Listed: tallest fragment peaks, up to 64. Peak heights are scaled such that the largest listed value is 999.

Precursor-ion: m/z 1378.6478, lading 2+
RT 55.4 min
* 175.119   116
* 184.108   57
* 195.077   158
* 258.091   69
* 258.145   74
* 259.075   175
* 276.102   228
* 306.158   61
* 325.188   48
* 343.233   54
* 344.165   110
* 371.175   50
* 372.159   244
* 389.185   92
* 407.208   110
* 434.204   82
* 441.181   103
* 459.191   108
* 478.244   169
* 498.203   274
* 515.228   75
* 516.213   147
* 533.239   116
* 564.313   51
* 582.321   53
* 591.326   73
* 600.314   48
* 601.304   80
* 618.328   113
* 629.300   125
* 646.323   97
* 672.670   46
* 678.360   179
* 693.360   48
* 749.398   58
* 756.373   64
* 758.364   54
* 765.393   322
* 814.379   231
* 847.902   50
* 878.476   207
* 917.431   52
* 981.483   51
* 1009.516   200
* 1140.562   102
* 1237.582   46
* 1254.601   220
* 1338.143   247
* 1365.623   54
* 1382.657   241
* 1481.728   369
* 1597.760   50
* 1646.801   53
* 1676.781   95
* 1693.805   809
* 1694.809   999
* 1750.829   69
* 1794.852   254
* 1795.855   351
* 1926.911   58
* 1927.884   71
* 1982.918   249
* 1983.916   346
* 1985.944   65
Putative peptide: QM[Oxidation]LSGIQGMTPDVQNMMLSSIATMR
P(correct): 0.50
Could also be: QM[Oxidation]LSGIQGMTPDVQNMMLSSLATMR 0.50
Neutral mass: 2755.281 Da
Interpreted peaks (top candidate):
175.119	y1
258.091	b2-H2O
258.145	internal-LSG
259.075	b2-NH3
276.102	b2
306.158	y2
325.188	b3-CH4SO
371.175	b3-H2O
372.159	b3-NH3
389.185	b3
407.208	y3
459.191	b4-NH3
478.244	y4
515.228	b5-H2O
516.213	b5-NH3
533.239	b5
582.321	b6-CH4SO
591.326	y5
618.328	a6
629.300	b6-NH3
646.323	b6
678.360	y6
756.373	b7-H2O
765.393	y7
814.379	b8-NH3
878.476	y8
1009.516	y9
1140.562	y10
1237.582	y11-NH3
1254.601	y11
1365.623	y12-NH3
1382.657	y12
1481.728	y13
1676.781	y15-NH3
1693.805	y15
1694.809	y15 iso1
1794.852	y16
1795.855	y16 iso1
1982.918	y18
1983.916	y18 iso1

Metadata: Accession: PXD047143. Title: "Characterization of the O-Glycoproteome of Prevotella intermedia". The sample comes from Prevotella intermedia ATCC 25611 = DSM 20706. The sample: strain: ATCC 25611. Enzyme used for proteolysis: trypsin. Tandem mass spectra were obtained on Orbitrap Fusion Lumos.